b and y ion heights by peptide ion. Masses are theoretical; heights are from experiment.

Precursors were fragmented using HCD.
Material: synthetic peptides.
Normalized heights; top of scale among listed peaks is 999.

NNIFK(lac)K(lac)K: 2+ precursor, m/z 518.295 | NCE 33
(921.540,48) y6
(807.497,354) y5
(694.413,999) y4
(547.345,479) y3
(461.274,59) y6++
(404.252,39) y5++
(347.710,50) y4++
(347.229,484) y2
(342.177,147) b3
(229.093,659) b2
(147.113,88) y1

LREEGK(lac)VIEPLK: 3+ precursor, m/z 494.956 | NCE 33
(1126.610,15) b9
(997.568,20) b8
(884.484,190) b7
(785.415,595) b6
(698.445,403) y6
(685.388,30) y11++
(599.376,465) y5
(585.299,133) b5
(528.278,82) b4
(486.292,211) y4
(399.235,36) b3
(393.211,107) b6++
(357.250,999) y3
(300.192,34) y5++
(270.192,53) b2
(260.197,118) y2
(147.113,226) y1

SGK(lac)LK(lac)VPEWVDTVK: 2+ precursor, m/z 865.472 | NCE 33
(1385.767,106) y11
(1272.683,198) y10
(1072.567,323) y9
(973.499,951) y8
(876.446,30) y7
(757.445,47) b6
(747.404,137) y6
(658.377,167) b5
(561.324,85) y5
(487.253,10) y8++
(462.256,151) y4
(458.261,193) b4
(347.229,63) y3
(345.177,999) b3
(246.181,18) y2
(147.113,46) y1
(145.061,12) b2